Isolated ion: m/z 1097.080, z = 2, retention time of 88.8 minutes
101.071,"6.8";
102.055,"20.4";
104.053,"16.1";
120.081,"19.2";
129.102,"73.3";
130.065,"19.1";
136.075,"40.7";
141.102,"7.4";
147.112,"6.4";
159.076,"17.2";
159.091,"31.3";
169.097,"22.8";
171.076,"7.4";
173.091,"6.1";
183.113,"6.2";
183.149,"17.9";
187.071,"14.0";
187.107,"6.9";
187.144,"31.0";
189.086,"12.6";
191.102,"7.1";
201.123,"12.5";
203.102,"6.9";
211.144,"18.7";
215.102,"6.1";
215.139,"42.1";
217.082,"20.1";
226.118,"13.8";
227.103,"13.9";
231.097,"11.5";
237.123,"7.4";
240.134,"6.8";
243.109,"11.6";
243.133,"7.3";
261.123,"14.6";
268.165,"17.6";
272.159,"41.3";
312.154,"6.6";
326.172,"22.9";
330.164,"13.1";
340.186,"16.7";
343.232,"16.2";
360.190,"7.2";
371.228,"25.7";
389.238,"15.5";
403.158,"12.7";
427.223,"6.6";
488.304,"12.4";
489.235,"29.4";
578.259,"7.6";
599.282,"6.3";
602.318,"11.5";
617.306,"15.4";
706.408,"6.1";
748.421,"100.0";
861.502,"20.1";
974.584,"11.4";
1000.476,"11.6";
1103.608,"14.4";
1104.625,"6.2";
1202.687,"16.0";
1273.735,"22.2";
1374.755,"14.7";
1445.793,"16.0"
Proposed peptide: TLGVMDMATAVELLPYVELK
Estimated confidence: almost certain
Modified residues: none
Monoisotopic mass: 2192.1473 Da
Explained intensity: 51%
Bonds covered: 11 of 19
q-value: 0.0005
Protein match: Meiosis regulator and mRNA stability factor 1, isoform D (Marf1, Q7KWG9)
Measured neutral mass: 2192.145 Da
Order not shown by the fragments: T1-L2, M5-T9, V11-E12, P15-Y16, E18-L19
Peaks accounted for: 102.055 (immonium E), 104.053 (immonium M), 129.102 (y1-H2O), 136.075 (immonium Y), 147.112 (y1), 187.144 (a2), 215.139 (b2), 272.159 (b3), 343.232 (a4), 360.190 (int(PYV)), 371.228 (b4), 389.238 (y3), 488.304 (y4), 489.235 (int(PYVE)), 599.282 (b6-H2O), 602.318 (int(PYVEL)), 748.421 (y6), 861.502 (y7), 974.584 (y8), 1202.687 (y10), 1273.735 (y11)

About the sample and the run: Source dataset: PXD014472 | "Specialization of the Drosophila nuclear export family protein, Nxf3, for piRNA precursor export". The sample comes from Drosophila melanogaster. Sample details: strain: w1118; material: ovary; genotype: wild type (control); time: 3-5 days old; treatment: Nxf3 immunoprecipitation; extract: anti-Nxf3 immunoprecipitate, on-bead trypsin digest. Digestion was done with trypsin. Peptides were fragmented with HCD and the spectra were recorded on Q Exactive HF.